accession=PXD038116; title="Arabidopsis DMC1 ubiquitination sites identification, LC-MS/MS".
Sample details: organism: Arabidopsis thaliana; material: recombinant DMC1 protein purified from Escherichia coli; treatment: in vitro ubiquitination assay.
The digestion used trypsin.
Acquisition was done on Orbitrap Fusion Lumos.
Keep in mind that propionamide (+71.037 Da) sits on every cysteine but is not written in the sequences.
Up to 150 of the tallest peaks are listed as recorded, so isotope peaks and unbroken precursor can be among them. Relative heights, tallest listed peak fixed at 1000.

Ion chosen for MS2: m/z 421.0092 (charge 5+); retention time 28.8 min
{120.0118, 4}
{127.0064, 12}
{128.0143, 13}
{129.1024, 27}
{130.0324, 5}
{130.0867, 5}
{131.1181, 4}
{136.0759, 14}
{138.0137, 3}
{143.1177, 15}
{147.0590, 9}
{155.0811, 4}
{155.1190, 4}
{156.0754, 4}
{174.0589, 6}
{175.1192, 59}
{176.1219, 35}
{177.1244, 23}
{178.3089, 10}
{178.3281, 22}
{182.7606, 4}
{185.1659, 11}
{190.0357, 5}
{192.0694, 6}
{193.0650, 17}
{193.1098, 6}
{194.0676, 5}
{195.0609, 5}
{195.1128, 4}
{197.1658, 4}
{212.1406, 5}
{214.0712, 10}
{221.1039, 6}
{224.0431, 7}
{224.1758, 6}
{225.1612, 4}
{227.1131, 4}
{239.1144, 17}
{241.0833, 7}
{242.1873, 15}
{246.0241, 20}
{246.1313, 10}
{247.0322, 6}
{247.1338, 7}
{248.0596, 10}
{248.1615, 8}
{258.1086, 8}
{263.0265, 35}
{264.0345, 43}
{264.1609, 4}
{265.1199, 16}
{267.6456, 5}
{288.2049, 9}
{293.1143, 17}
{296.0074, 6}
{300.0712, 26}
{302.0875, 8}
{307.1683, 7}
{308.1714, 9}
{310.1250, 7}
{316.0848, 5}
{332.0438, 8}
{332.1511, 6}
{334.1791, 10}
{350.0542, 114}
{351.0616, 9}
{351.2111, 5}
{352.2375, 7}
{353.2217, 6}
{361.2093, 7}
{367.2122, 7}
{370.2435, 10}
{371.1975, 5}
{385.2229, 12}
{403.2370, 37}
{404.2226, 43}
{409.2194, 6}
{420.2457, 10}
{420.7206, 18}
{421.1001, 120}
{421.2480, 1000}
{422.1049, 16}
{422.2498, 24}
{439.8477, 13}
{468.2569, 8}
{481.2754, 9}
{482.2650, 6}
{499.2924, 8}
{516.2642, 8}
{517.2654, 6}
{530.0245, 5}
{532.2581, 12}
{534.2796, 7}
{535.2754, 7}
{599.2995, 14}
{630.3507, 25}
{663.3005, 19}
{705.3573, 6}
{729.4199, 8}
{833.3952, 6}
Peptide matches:
1. KLQEAGIHTCN[Deamidated]GLMM[Oxidation]HTK at M+1 (0.80)
Interpreted peaks: 129.1024 [y1-H2O]; 130.0867 [y1-NH3]; 193.1098 [y3^2+]; 224.1758 [b2-H2O]; 225.1612 [b2-NH3]; 242.1873 [b2]; 248.1615 [y2]; 332.1511 [y5^2+]; 352.2375 [b3-H2O]; 353.2217 [b3-NH3]; 367.2122 [y3-H2O]; 370.2435 [b3]; 385.2229 [y3]; 468.2569 [y4-CH4SO]; 481.2754 [b4-H2O]; 482.2650 [b4-NH3]; 499.2924 [b4]; 532.2581 [y4]; 599.2995 [y5-CH4SO]; 663.3005 [y5]; 833.3952 [y7]